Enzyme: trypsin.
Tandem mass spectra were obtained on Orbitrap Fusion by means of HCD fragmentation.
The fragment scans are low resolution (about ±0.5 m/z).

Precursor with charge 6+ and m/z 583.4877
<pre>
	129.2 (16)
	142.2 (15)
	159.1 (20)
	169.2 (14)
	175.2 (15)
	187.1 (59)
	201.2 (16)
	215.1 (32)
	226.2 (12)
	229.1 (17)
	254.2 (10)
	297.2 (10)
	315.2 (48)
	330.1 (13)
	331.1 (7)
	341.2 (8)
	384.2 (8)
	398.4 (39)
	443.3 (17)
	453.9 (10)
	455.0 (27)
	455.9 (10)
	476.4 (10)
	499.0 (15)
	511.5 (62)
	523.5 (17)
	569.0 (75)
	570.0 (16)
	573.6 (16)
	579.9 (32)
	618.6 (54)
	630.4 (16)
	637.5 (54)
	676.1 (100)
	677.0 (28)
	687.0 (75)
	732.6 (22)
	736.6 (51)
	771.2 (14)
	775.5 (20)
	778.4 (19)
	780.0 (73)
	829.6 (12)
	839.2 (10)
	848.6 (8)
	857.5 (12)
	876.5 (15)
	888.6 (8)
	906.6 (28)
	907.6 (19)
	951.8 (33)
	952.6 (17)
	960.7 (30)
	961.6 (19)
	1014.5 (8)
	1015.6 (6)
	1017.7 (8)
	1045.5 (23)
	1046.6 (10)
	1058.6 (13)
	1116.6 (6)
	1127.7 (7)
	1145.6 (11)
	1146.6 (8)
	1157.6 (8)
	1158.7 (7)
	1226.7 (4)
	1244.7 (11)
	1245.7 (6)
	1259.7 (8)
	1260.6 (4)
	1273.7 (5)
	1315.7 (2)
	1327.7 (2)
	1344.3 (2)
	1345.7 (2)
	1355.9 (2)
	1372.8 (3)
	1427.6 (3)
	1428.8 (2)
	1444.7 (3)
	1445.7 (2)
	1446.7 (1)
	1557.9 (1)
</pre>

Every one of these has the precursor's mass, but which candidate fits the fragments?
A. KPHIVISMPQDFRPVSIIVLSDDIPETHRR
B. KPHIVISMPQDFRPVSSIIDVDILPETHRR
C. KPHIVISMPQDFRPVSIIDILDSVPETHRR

Pick B, KPHIVISMPQDFRPVSSIIDVDILPETHRR. b and y ions that find a matching peak: 15 for A, 18 for B and 14 for C.

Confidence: 0.99
Peak assignments: 175.2 -> y1, 226.2 -> b2, 398.4 -> y6(2+), 453.9 -> b8(2+), 455.0 -> y7(2+), 476.4 -> b4, 511.5 -> y8(2+), 569.0 -> y9(2+) or y4, 618.6 -> y10(2+), 676.1 -> y11(2+), 732.6 -> y12(2+), 775.5 -> b7, 778.4 -> y6-NH3, 888.6 -> b8-H2O, 906.6 -> b8, 907.6 -> b8+i, 951.8 -> b17-H2O(2+), 960.7 -> b17(2+), 1045.5 -> y27(3+), 1116.6 -> y19-H2O(2+)